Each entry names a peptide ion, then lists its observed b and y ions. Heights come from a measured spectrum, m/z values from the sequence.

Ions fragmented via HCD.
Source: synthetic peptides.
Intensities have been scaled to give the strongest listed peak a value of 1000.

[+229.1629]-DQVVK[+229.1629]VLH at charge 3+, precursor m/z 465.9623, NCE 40
- Mz 156.077; y 950; annotation y1
- Mz 269.161; y 100; annotation y2
- Mz 345.197; y 110; annotation b1
- Mz 368.229; y 10; annotation y3
- Mz 473.256; y 220; annotation b2
- Mz 514.829; y 1000; annotation b5 2+
- Mz 564.363; y 290; annotation b6 2+
- Mz 572.324; y 180; annotation b3
- Mz 620.905; y 50; annotation b7 2+
- Mz 671.393; y 50; annotation b4
- Mz 725.487; y 10; annotation y4

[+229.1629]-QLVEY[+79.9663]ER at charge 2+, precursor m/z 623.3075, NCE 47
- Mz 175.119; y 920; annotation y1
- Mz 304.162; y 90; annotation y2
- Mz 358.229; y 1000; annotation b1
- Mz 471.313; y 620; annotation b2
- Mz 547.191; y 150; annotation y3
- Mz 570.381; y 280; annotation b3
- Mz 676.234; y 50; annotation y4
- Mz 699.424; y 200; annotation b4
- Mz 775.302; y 70; annotation y5
- Mz 888.386; y 60; annotation y6
- Mz 942.453; y 10; annotation b5

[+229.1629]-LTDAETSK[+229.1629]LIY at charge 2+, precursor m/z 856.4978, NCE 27
- Mz 343.254; y 110; annotation b1
- Mz 444.302; y 40; annotation b2
- Mz 559.329; y 270; annotation b3
- Mz 630.366; y 30; annotation b4
- Mz 652.877; y 180; annotation b8 2+
- Mz 709.419; y 490; annotation b9 2+
- Mz 759.409; y 90; annotation b5
- Mz 765.961; y 1000; annotation b10 2+
- Mz 852.539; y 40; annotation y5
- Mz 860.456; y 50; annotation b6
- Mz 953.587; y 80; annotation y6
- Mz 1082.630; y 40; annotation y7
- Mz 1153.667; y 310; annotation y8
- Mz 1268.694; y 80; annotation y9
- Mz 1369.741; y 160; annotation y10

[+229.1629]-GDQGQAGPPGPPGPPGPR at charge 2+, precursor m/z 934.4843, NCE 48
- Mz 175.119; y 140; annotation y1
- Mz 272.172; y 160; annotation y2
- Mz 287.192; y 130; annotation b1
- Mz 402.219; y 1000; annotation b2
- Mz 426.246; y 90; annotation y4
- Mz 523.299; y 250; annotation y5
- Mz 530.277; y 520; annotation b3
- Mz 580.320; y 70; annotation y6
- Mz 587.299; y 210; annotation b4
- Mz 677.373; y 140; annotation y7
- Mz 715.357; y 460; annotation b5
- Mz 774.426; y 240; annotation y8
- Mz 786.394; y 260; annotation b6
- Mz 831.447; y 110; annotation y9
- Mz 843.416; y 470; annotation b7
- Mz 928.500; y 230; annotation y10
- Mz 940.469; y 100; annotation b8
- Mz 1025.553; y 180; annotation y11
- Mz 1082.574; y 140; annotation y12
- Mz 1094.543; y 120; annotation b10
- Mz 1153.611; y 80; annotation y13
- Mz 1338.691; y 80; annotation y15
- Mz 1466.750; y 70; annotation y16

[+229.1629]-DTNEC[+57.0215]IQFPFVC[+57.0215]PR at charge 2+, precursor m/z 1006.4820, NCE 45
- Mz 175.119; y 450; annotation y1
- Mz 272.172; y 450; annotation y2
- Mz 345.197; y 1000; annotation b1
- Mz 432.202; y 160; annotation y3
- Mz 446.245; y 290; annotation b2
- Mz 531.271; y 90; annotation y4
- Mz 560.288; y 340; annotation b3
- Mz 678.339; y 50; annotation y5
- Mz 689.330; y 540; annotation b4
- Mz 775.392; y 200; annotation y6
- Mz 849.361; y 630; annotation b5
- Mz 922.460; y 90; annotation y7
- Mz 962.445; y 160; annotation b6
- Mz 1050.519; y 70; annotation y8
- Mz 1090.504; y 190; annotation b7
- Mz 1323.634; y 60; annotation y10

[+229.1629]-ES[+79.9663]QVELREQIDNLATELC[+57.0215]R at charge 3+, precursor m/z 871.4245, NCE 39
- Mz 175.119; y 1000; annotation y1
- Mz 335.150; y 180; annotation y2
- Mz 359.213; y 700; annotation b1
- Mz 526.211; y 70; annotation b2
- Mz 576.287; y 70; annotation b7 2+
- Mz 577.276; y 80; annotation y4
- Mz 654.270; y 60; annotation b3
- Mz 678.324; y 240; annotation y5
- Mz 704.837; y 50; annotation b9 2+
- Mz 749.361; y 460; annotation y6
- Mz 753.338; y 110; annotation b4
- Mz 809.404; y 110; annotation y13 2+
- Mz 818.893; y 190; annotation b11 2+
- Mz 862.445; y 250; annotation y7
- Mz 865.946; y 710; annotation y14 2+
- Mz 875.914; y 100; annotation b12 2+
- Mz 882.381; y 170; annotation b5
- Mz 930.468; y 90; annotation y15 2+
- Mz 932.456; y 50; annotation b13 2+
- Mz 976.488; y 700; annotation y8
- Mz 980.002; y 70; annotation y16 2+
- Mz 1044.031; y 180; annotation y17 2+
- Mz 1091.515; y 220; annotation y9
- Mz 1204.599; y 110; annotation y10
- Mz 1332.658; y 80; annotation y11
- Mz 1461.700; y 40; annotation y12

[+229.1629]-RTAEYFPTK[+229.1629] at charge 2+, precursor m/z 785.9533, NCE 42
- Mz 344.203; y 60; annotation b4 2+
- Mz 376.276; y 640; annotation y1
- Mz 386.271; y 340; annotation b1
- Mz 425.735; y 40; annotation b5 2+
- Mz 477.323; y 130; annotation y2
- Mz 487.319; y 80; annotation b2
- Mz 499.269; y 30; annotation b6 2+
- Mz 558.356; y 50; annotation b3
- Mz 574.376; y 1000; annotation y3
- Mz 687.399; y 380; annotation b4
- Mz 721.445; y 220; annotation y4
- Mz 850.462; y 150; annotation b5
- Mz 884.508; y 110; annotation y5
- Mz 997.530; y 120; annotation b6
- Mz 1013.551; y 30; annotation y6
- Mz 1084.588; y 40; annotation y7
- Mz 1094.583; y 20; annotation b7
- Mz 1185.635; y 50; annotation y8
- Mz 1195.631; y 60; annotation b8

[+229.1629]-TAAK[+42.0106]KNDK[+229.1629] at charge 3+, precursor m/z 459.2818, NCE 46
- Mz 331.218; y 20; annotation b1
- Mz 376.276; y 1000; annotation y1
- Mz 402.255; y 50; annotation b2
- Mz 473.292; y 130; annotation b3
- Mz 487.795; y 20; annotation y6 2+
- Mz 491.303; y 210; annotation y2
- Mz 605.346; y 360; annotation y3
- Mz 643.398; y 10; annotation b4
- Mz 733.441; y 20; annotation y4
- Mz 974.583; y 30; annotation y6
- Mz 1045.620; y 20; annotation y7

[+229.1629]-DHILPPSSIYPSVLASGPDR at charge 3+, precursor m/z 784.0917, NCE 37
- Mz 175.119; y 150; annotation y1
- Mz 241.632; y 20; annotation b2 2+
- Mz 298.174; y 50; annotation b3 2+
- Mz 345.197; y 90; annotation b1
- Mz 354.716; y 70; annotation b4 2+
- Mz 387.199; y 20; annotation y3
- Mz 403.242; y 80; annotation b5 2+
- Mz 444.220; y 60; annotation y4
- Mz 482.256; y 430; annotation b2
- Mz 499.767; y 40; annotation y10 2+
- Mz 531.252; y 70; annotation y5
- Mz 538.801; y 30; annotation b8 2+
- Mz 595.340; y 490; annotation b3
- Mz 602.289; y 130; annotation y6
- Mz 708.424; y 1000; annotation b4
- Mz 715.373; y 140; annotation y7
- Mz 768.917; y 10; annotation b12 2+
- Mz 805.477; y 10; annotation b5
- Mz 814.442; y 60; annotation y8
- Mz 821.925; y 100; annotation y16 2+
- Mz 901.474; y 110; annotation y9
- Mz 998.527; y 560; annotation y10
- Mz 1076.594; y 20; annotation b8
- Mz 1161.590; y 130; annotation y11
- Mz 1189.678; y 20; annotation b9
- Mz 1274.674; y 10; annotation y12
- Mz 1361.706; y 20; annotation y13
- Mz 1448.738; y 10; annotation y14
- Mz 1449.794; y 10; annotation b11
- Mz 1545.791; y 20; annotation y15

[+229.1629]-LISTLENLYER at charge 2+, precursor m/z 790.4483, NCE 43
- Mz 175.119; y 800; annotation y1
- Mz 304.162; y 110; annotation y2
- Mz 343.254; y 1000; annotation b1
- Mz 456.338; y 370; annotation b2
- Mz 467.225; y 110; annotation y3
- Mz 543.370; y 190; annotation b3
- Mz 580.309; y 90; annotation y4
- Mz 644.418; y 390; annotation b4
- Mz 694.352; y 270; annotation y5
- Mz 757.502; y 220; annotation b5
- Mz 823.394; y 50; annotation y6
- Mz 886.545; y 310; annotation b6
- Mz 936.479; y 70; annotation y7
- Mz 1000.588; y 260; annotation b7
- Mz 1037.526; y 60; annotation y8
- Mz 1113.672; y 50; annotation b8
- Mz 1124.558; y 190; annotation y9
- Mz 1237.642; y 160; annotation y10
- Mz 1276.735; y 10; annotation b9

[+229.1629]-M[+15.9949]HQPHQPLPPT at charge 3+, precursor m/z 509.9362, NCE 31
- Mz 120.066; y 10; annotation y1
- Mz 217.118; y 290; annotation y2
- Mz 314.171; y 700; annotation y3
- Mz 321.665; y 40; annotation b3 2+
- Mz 438.721; y 130; annotation b5 2+
- Mz 502.750; y 950; annotation b6 2+
- Mz 514.265; y 40; annotation b2
- Mz 551.277; y 180; annotation b7 2+
- Mz 607.819; y 1000; annotation b8 2+
- Mz 642.323; y 90; annotation b3
- Mz 656.345; y 20; annotation b9 2+
- Mz 876.435; y 40; annotation b5
- Mz 1004.493; y 10; annotation b6